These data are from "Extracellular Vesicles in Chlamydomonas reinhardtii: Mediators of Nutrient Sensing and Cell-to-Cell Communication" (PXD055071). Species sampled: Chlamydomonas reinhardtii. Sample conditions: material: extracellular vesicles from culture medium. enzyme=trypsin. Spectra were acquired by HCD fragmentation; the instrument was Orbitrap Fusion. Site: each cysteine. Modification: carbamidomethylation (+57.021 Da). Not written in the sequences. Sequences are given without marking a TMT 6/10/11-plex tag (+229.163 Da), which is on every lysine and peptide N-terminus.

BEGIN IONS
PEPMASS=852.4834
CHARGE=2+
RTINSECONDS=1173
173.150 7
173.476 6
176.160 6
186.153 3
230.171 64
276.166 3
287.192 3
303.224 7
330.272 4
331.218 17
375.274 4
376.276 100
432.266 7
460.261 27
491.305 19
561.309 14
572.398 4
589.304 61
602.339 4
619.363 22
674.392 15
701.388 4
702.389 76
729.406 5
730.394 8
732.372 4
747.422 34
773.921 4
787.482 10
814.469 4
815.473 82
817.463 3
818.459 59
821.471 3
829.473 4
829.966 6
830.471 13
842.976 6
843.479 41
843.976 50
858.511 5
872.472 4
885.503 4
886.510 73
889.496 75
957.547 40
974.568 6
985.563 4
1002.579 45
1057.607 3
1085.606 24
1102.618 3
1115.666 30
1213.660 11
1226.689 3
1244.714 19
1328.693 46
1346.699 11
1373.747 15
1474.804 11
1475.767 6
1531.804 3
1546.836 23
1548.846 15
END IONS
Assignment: TEELLAAQQDK (99%)
Formula: C68[13C]8H128N16[15N]2O25; Calculated mass: 1702.9507 Da; Precursor mass error: +0.9 ppm; Bond coverage: 10 of 10; Protein match: CoA carboxyltransferase N-terminal domain-containing protein (CHLRE_12g484000v5, A0A2K3D1L8); Position in protein: 437-447
Peak labels: y1 at 376.276 | y2 at 491.305 | y3 at 619.363 | y4 at 747.422 | y5 at 818.459 | y6 at 889.496 | y7 at 1002.579 | y8 at 1115.666 | y9 at 1244.714 | y10 at 1373.747 | b1 at 331.218 | b2 at 460.261 | b3 at 589.304 | b4 at 702.389 | b5 at 815.473 | b6 at 886.510 | b7 at 957.547 | b8 at 1085.606 | b9 at 1213.660 | b10 at 1328.693 | y3-NH3 at 602.339 | y4-H2O at 729.406 | y4-NH3 at 730.394 | y6-NH3 at 872.472 | y7-NH3 at 985.563 | y9-H2O at 1226.689 | a1 at 303.224 | a2 at 432.266 | a3 at 561.309 | a4 at 674.392 | a5 at 787.482 | a6 at 858.511 | a8 at 1057.607 | prec-H2O++ at 843.479 | prec-NH3++ at 843.976 | tag ion at 230.171